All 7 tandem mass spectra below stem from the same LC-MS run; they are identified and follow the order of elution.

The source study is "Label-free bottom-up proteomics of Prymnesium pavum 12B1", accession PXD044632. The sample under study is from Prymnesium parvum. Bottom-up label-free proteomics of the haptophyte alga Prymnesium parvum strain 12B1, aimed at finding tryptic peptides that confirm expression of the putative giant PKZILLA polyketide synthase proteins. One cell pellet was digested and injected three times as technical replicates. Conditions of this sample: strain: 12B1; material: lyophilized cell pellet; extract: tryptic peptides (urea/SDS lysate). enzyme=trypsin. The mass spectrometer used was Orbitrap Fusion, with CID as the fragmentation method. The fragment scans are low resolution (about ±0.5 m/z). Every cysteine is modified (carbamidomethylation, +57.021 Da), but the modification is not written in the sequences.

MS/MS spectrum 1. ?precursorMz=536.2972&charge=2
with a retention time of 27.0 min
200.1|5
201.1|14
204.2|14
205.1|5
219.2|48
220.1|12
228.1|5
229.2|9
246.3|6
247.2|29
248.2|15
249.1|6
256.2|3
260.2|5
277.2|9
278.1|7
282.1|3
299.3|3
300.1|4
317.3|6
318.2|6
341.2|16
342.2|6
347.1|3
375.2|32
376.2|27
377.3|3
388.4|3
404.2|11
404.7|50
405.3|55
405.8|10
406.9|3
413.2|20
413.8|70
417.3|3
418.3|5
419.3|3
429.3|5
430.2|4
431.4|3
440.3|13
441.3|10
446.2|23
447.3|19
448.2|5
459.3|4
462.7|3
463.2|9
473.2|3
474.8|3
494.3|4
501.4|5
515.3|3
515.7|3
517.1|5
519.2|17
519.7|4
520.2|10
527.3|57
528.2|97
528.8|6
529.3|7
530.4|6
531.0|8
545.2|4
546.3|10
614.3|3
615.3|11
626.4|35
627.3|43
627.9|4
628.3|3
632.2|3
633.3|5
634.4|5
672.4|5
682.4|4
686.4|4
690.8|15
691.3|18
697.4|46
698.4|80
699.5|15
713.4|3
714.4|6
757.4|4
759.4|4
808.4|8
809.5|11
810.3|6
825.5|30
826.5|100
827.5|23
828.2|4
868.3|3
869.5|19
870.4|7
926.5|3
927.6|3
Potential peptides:
1. FVQAVSVHGK (confident)
Peak assignments: 219.2 -> a2; 697.4 -> y7; 626.4 -> y6; 375.2 -> b3; 825.5 -> y8; 247.2 -> b2; 446.2 -> b4; 413.2 -> y8²⁺; 341.2 -> y3; 204.2 -> y2; 440.3 -> y4; 615.3 -> b6-NH3; 229.2 -> b2-H2O; 714.4 -> b7-NH3; 429.3 -> b4-NH3; 418.3 -> a4; 713.4 -> b7-H2O; 347.1 -> a3; 614.3 -> b6-H2O

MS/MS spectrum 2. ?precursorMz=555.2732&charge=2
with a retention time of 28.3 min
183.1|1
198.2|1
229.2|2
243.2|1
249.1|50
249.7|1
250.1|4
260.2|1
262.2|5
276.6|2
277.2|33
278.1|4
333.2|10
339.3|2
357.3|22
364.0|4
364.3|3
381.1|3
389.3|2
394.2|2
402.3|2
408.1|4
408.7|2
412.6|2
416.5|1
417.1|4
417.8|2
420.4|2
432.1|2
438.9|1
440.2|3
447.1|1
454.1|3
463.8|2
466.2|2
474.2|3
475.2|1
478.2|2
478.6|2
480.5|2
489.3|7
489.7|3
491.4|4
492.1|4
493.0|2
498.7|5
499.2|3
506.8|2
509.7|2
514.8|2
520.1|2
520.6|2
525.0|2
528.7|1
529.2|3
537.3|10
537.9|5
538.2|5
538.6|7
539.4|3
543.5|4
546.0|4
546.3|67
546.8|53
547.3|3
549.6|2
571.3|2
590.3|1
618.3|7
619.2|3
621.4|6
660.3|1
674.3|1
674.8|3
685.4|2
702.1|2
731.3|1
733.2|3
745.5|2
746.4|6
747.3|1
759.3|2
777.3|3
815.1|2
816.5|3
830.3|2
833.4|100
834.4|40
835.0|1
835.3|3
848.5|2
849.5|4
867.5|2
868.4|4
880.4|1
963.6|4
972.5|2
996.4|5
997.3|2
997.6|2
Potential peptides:
1. LYSQEGVADK (confident)
Peak assignments: 833.4 -> y8; 546.3 -> prec-H2O²⁺; 249.1 -> a2; 834.4 -> y8+i; 277.2 -> b2; 333.2 -> y3; 618.3 -> y6; 489.3 -> y5; 746.4 -> y7; 621.4 -> b5; 262.2 -> y2; 498.7 -> y9²⁺; 996.4 -> y9; 963.6 -> b9; 364.3 -> b3; 474.2 -> b4-H2O; 816.5 -> y8-NH3; 619.2 -> y6+i; 848.5 -> b8; 997.3 -> y9+i; 747.3 -> y7+i

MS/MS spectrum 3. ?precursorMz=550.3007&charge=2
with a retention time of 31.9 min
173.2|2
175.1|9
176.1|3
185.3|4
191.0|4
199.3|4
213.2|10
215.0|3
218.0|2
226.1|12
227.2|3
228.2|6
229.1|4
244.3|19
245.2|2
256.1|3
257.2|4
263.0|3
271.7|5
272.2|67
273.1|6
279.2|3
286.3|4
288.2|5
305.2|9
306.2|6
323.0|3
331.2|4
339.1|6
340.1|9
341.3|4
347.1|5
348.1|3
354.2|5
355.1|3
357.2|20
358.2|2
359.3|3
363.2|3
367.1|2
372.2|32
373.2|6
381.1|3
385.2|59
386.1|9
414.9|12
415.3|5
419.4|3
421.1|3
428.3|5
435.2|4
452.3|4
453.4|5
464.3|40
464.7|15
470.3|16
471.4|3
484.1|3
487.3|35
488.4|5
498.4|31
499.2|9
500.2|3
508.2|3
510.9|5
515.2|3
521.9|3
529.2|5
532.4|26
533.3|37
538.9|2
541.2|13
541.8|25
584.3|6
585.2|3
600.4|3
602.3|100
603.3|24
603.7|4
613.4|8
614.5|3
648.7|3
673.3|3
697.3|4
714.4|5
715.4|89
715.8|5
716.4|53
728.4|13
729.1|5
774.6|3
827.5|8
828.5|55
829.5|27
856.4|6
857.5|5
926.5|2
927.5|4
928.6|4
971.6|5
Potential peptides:
1. GDVLIDDKPK (confident)
Peak assignments: 602.3 -> y5; 715.4 -> y6; 272.2 -> b3; 385.2 -> b4; 828.5 -> y7; 464.3 -> y8²⁺; 487.3 -> y4; 372.2 -> y3; 498.4 -> b5; 829.5 -> y7+i; 603.3 -> y5+i; 357.2 -> a4; 244.3 -> y2; 470.3 -> y4-NH3 or a5; 728.4 -> b7; 541.2 -> prec-H2O²⁺; 226.1 -> y2-H2O; 414.9 -> y7²⁺; 499.2 -> b5+i; 386.1 -> b4+i; 613.4 -> b6; 856.4 -> b8; 373.2 -> y3+i; 584.3 -> y5-H2O; 488.4 -> y4+i; 927.5 -> y8; 585.2 -> y5-H2O+i; 614.5 -> b6+i

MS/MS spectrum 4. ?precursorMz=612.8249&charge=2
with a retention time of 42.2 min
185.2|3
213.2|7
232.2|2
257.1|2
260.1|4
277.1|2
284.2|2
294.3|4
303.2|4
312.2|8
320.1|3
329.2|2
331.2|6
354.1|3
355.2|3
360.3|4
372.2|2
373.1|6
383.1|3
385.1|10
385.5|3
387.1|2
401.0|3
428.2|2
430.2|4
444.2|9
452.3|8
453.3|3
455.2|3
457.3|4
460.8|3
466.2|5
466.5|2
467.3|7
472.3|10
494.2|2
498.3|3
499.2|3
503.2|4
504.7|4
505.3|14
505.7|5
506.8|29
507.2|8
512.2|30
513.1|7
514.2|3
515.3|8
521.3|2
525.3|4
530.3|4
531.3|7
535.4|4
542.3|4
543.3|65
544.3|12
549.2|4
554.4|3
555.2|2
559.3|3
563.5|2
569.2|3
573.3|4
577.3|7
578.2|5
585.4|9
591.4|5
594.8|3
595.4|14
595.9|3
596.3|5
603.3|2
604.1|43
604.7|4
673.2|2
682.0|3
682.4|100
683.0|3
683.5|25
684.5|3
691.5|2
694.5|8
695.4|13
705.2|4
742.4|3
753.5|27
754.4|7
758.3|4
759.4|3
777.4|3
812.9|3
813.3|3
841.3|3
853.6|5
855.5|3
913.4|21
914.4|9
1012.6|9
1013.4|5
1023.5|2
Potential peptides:
1. VIVCAPPGAQGR (confident)
Peak assignments: 682.4 -> y7; 543.3 -> b5; 604.1 -> prec-H2O²⁺; 506.8 -> y10²⁺; 753.5 -> y8; 913.4 -> y9; 544.3 -> b5+i; 472.3 -> b4; 585.4 -> y6; 914.4 -> y9+i; 444.2 -> a4; 1012.6 -> y10; 515.3 -> a5; 312.2 -> b3; 213.2 -> b2; 754.4 -> y8+i; 1013.4 -> y10+i; 360.3 -> y3; 294.3 -> b3-H2O; 525.3 -> b5-H2O; 185.2 -> a2; 232.2 -> y2; 284.2 -> a3

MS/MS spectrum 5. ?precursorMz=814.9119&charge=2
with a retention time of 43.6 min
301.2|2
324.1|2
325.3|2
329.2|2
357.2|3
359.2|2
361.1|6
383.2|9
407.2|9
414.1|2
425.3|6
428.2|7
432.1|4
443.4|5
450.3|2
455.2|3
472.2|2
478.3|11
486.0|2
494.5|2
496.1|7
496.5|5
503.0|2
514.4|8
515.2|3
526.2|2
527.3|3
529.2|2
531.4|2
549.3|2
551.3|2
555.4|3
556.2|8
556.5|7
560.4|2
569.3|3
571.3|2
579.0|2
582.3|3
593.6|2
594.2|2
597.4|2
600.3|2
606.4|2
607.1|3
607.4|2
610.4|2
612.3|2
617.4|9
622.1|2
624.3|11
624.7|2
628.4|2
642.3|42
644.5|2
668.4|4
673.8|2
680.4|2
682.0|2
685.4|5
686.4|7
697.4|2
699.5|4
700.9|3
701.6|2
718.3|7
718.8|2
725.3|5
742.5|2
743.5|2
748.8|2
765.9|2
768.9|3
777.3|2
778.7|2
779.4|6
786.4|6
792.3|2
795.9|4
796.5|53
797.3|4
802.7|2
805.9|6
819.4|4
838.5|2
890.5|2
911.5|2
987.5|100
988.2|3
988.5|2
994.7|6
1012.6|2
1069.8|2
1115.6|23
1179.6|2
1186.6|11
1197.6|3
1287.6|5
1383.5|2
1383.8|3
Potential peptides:
1. EVLTAQPATTGGAADAR (confident)
Peak assignments: 987.5 -> y11; 642.3 -> b6; 1115.6 -> y12; 1186.6 -> y13; 624.3 -> b6-H2O; 617.4 -> y7; 514.4 -> b5; 718.3 -> y8; 361.1 -> y3; 425.3 -> b4-H2O; 805.9 -> prec-H2O²⁺; 1287.6 -> y14; 819.4 -> y9; 515.2 -> b5+i; 700.9 -> y15²⁺; 1197.6 -> b13; 324.1 -> b3-H2O; 644.5 -> y14²⁺

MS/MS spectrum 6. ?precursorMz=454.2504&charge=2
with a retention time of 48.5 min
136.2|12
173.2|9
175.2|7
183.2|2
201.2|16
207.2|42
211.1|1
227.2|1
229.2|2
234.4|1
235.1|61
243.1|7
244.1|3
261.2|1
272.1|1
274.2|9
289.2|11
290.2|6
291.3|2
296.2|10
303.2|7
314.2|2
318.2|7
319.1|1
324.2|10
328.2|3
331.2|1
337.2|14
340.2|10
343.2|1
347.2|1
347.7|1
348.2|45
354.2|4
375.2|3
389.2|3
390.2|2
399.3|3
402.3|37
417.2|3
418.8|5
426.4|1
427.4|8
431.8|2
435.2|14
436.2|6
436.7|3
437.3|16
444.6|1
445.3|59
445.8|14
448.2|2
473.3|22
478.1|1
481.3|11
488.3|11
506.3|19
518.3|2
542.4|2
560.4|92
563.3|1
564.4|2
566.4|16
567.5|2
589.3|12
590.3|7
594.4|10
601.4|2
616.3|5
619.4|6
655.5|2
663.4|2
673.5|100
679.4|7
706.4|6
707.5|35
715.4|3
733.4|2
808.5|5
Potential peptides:
1. AYLSAINR (confident)
Peak assignments: 673.5 -> y6; 560.4 -> y5; 235.1 -> b2; 445.3 -> prec-H2O²⁺; 348.2 -> b3; 207.2 -> a2; 402.3 -> y3; 473.3 -> y4; 506.3 -> b5; 435.2 -> b4; 337.2 -> y6²⁺; 136.2 -> imm. Y; 289.2 -> y2; 488.3 -> b5-H2O; 175.2 -> y1; 619.4 -> b6; 418.8 -> y7²⁺; 715.4 -> b7-H2O; 417.2 -> b4-H2O; 733.4 -> b7

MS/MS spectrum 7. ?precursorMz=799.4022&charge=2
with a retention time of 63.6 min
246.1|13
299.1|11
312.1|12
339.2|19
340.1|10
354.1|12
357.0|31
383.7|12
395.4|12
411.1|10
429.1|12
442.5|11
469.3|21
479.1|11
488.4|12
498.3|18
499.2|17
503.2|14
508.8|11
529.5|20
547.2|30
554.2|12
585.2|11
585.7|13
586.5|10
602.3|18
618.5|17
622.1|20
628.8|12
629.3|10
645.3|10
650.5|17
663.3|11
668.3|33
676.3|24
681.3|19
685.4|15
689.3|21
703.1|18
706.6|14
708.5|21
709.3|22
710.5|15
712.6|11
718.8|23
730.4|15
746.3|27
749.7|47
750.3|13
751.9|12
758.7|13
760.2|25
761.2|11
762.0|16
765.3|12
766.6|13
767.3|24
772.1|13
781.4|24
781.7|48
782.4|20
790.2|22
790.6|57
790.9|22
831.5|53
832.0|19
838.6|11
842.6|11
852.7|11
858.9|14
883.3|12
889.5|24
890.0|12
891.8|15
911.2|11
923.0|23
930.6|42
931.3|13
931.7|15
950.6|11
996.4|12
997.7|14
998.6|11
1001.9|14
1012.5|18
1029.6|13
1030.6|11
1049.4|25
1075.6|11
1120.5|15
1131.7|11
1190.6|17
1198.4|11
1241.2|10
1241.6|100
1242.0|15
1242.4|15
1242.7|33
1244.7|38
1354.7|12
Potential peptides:
1. EVQPDVVAAAASSEPK (confident)
Peak assignments: 1241.6 -> y13; 790.6 -> prec-H2O²⁺; 831.5 -> y9; 930.6 -> y10; 668.3 -> b6; 357.0 -> b3; 547.2 -> y5; 760.2 -> y8; 767.3 -> b7; 689.3 -> y7; 339.2 -> b3-H2O; 1120.5 -> b12-H2O; 750.3 -> b7-NH3; 1029.6 -> y11; 1354.7 -> b14; 761.2 -> y8+i